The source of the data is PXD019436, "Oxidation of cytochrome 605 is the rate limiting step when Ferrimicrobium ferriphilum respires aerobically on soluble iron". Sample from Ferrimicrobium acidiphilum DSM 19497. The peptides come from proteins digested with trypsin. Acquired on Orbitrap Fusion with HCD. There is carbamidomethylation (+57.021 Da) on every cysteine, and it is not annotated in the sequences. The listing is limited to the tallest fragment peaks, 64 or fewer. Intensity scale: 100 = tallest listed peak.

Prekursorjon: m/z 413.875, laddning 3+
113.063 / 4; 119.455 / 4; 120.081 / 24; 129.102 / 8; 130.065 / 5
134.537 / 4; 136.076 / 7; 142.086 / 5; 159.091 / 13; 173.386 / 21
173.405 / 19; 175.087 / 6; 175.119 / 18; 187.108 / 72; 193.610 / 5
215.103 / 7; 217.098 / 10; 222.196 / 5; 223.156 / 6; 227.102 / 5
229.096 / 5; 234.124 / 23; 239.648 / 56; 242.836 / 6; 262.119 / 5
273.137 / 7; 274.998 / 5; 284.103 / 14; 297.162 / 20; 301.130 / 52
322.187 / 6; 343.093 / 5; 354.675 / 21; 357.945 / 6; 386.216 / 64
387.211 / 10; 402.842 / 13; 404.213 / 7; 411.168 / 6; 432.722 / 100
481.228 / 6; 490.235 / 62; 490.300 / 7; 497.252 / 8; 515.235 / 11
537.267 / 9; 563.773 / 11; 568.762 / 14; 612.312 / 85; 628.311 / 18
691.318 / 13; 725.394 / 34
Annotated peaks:
ion	m/z
imm Y	136.076
y1	175.119
a2	187.108
y3²⁺	193.610
b2	215.103
y3	386.216
y4-H2O	497.252
y5	612.312
b5	628.311
y6	725.394
Top hit: DVYHLPEPNR - near certain, 99%
Formula: C55H82N16O17; Monoisotopic mass: 1238.6044 Da; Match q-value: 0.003; Species: Ferrimicrobium acidiphilum; Precursor neutral mass: 1238.603 Da; Termini: one end was not made by the enzyme; Order not fixed by the main ion series: D1-V2, Y3-H4, P6-E7, P8-N9